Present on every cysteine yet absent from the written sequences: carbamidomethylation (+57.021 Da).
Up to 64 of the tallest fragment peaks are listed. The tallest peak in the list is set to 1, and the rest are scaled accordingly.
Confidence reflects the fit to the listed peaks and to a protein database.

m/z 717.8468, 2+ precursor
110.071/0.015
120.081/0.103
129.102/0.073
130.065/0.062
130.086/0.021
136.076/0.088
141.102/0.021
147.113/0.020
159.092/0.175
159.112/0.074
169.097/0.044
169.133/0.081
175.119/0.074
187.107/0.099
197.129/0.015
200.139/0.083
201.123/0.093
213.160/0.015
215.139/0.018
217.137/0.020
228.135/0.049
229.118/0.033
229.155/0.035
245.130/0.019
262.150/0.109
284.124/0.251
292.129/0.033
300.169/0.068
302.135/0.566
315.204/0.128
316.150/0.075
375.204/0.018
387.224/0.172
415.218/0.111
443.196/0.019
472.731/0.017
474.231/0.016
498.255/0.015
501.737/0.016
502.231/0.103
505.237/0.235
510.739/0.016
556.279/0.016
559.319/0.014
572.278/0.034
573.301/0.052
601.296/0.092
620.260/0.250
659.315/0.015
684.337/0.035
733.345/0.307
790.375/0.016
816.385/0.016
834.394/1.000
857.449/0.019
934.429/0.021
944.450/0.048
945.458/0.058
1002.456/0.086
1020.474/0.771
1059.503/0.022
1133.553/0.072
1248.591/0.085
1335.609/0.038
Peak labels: {"imm. W": 159.09, "a2": 159.11, "b2-H2O": 169.10, "y1": 175.12, "b2": 187.11, "int TI-H2O": 197.13, "int DL-CO": 201.12, "int TI": 215.14, "int DL": 229.12, "y2": 262.15, "b3-H2O": 284.12, "int LW": 300.17, "b3": 302.14, "int SDL": 316.15, "a4": 387.22, "b4": 415.22, "y8-H2O^2": 501.74, "y8-NH3^2": 502.23, "y4": 505.24, "y8^2": 510.74, "a5": 573.30, "b5": 601.30, "y5": 620.26, "b6-H2O": 684.34, "y6": 733.35, "y7-H2O": 816.39, "y7": 834.39, "y8-H2O": 1002.46, "y8": 1020.47, "y9": 1133.55, "y10": 1248.59, "y11": 1335.61}
Candidate sequences:
- VSDLWTIDNESR, 99%
Formula: C61H95N17O23 | Matched intensity: 81% | Bond coverage: 10 of 11 | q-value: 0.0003 | Protein match: Tight junction protein ZO-1 (NEMVEDRAFT_v1g242549, A7S398) | Residues: 608-619 | Protein's organism: Nematostella vectensis | Measured neutral mass: 1433.679 Da | Residues the ladder does not order: N9-E10

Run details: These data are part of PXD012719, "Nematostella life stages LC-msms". The biological material was derived from Nematostella vectensis. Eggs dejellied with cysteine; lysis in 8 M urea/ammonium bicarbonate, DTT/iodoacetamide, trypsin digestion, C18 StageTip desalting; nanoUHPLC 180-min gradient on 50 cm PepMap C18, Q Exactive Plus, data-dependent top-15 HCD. The protease used was trypsin. Fragment m/z values are singly charged equivalents where a charge could be assigned, and as recorded otherwise.